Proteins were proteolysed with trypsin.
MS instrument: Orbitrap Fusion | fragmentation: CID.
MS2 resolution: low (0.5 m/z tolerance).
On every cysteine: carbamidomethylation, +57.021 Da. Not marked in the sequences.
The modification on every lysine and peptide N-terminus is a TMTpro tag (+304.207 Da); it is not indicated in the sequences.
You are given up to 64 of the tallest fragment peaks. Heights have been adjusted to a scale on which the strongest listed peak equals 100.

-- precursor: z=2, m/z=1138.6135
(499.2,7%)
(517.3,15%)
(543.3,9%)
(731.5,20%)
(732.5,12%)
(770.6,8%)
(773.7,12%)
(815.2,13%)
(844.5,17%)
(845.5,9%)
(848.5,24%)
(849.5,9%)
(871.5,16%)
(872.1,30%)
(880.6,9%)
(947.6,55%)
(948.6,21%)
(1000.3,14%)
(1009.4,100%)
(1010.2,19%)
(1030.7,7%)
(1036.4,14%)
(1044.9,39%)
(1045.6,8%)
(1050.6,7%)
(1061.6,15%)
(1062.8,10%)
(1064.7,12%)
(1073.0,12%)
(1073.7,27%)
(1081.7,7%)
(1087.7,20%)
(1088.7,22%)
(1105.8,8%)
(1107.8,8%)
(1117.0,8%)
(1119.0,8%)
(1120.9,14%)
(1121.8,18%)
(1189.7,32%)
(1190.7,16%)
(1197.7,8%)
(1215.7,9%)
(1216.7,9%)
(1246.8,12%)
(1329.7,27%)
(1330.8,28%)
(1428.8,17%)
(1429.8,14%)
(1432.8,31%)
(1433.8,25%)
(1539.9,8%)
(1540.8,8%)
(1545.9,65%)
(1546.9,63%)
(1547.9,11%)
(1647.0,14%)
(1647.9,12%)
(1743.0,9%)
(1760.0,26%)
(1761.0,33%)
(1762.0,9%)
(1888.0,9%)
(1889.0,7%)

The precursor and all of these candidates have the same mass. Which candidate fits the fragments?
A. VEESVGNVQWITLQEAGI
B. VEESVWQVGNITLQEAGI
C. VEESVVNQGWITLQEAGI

C

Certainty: 99%
Peak identities: 499.2: y(5)-H2O | 517.3: y(5) | 731.5: y(7) or b(4)-H2O | 844.5: y(8) | 845.5: y(8) iso1 | 848.5: b(5) | 849.5: b(5) iso1 | 947.6: b(6) | 948.6: b(6) iso1 | 1030.7: y(9) | 1061.6: b(7) | 1062.8: b(7) iso1 | 1087.7: y(10) | 1189.7: b(8) | 1190.7: b(8) iso1 | 1197.7: y(11)-H2O | 1215.7: y(11) | 1246.8: b(9) | 1329.7: y(12) | 1330.8: y(12) iso1 | 1428.8: y(13) | 1429.8: y(13) iso1 | 1432.8: b(10) | 1433.8: b(10) iso1 | 1545.9: b(11) | 1546.9: b(11) iso1 | 1647.0: b(12) | 1647.9: b(12) iso1 | 1743.0: b(13)-NH3 | 1760.0: b(13) | 1761.0: b(13) iso1 | 1888.0: b(14) | 1889.0: b(14) iso1